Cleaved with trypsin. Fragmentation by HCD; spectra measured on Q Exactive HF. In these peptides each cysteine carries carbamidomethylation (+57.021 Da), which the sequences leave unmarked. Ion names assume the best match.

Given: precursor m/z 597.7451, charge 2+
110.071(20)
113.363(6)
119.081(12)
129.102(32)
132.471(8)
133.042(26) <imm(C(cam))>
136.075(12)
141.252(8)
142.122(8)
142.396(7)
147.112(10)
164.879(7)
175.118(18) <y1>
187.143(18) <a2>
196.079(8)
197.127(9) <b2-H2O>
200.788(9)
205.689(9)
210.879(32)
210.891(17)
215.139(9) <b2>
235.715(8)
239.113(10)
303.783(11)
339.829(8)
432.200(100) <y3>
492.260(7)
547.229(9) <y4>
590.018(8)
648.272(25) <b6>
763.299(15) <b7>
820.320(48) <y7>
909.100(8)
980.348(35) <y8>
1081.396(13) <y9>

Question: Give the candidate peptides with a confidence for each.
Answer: ITCGDTDPCR
Est. probability: 99%

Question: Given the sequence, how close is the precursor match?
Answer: Taking 597.7475 as the calculated m/z, the error equals -4.1 ppm.

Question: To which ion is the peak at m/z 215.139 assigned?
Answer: The ion b2 gives the peak at m/z 215.139; it corresponds to the first 2 residues (IT), charge 1+.

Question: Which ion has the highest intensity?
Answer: Identity of m/z 432.200: y3 - the last 3 residues (PCR), charge 1+.